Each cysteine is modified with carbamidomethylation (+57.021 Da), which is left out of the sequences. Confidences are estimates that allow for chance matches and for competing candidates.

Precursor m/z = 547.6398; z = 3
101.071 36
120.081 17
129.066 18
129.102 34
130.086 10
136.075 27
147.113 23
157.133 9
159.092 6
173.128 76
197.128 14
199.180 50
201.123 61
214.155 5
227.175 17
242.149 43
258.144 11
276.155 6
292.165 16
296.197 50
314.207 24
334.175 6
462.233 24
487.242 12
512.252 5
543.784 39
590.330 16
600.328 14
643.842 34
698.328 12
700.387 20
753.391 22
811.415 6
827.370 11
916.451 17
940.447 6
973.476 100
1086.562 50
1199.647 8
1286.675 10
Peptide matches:
* GAILSLLGYYKWEK [secure, 99%]
Formula: C80H121N17O20 | Calculated monoisotopic mass: 1639.8974 Da | Bonds covered: 12 of 13 | Source protein: Glutamate receptor 3 (Gria3, Q9Z2W9) | Protein positions: 141-154 | Measured neutral mass: 1639.898 Da | Order not fixed by the main ion series: G1-A2
Ion assignments: 973.476 [y7] | 173.128 [internal LS-CO] | 201.123 [internal LS] | 296.197 [internal ILS-H2O] | 199.180 [internal IL-CO] | 1086.562 [y8] | 242.149 [b3] | 543.784 [y8++] | 101.071 [a2] | 129.102 [y1-H2O] | 643.842 [y10++] | 136.075 [immonium Y] | 462.233 [y3] | 314.207 [internal ILS] | 147.113 [y1] | 753.391 [y5] | 700.387 [y11++] | 129.066 [b2] | 916.451 [y6] | 227.175 [internal IL] | 292.165 [internal YK] | 590.330 [y4] | 600.328 [y9++] | 487.242 [y7++] | 258.144 [y2-H2O] | 130.086 [y1-NH3] | 1286.675 [y10] | 1199.647 [y9] | 276.155 [y2] | 334.175 [internal LGY] | 159.092 [immonium W] | 214.155 [a3] | 512.252 [internal GYYK]

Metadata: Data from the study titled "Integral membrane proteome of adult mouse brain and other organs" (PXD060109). Organism: Mus musculus. Experimental condition: genotype: wild type; material: forebrain; extract: integral membrane fraction (carbonate-extracted); time: adult. Digestion was done with trypsin.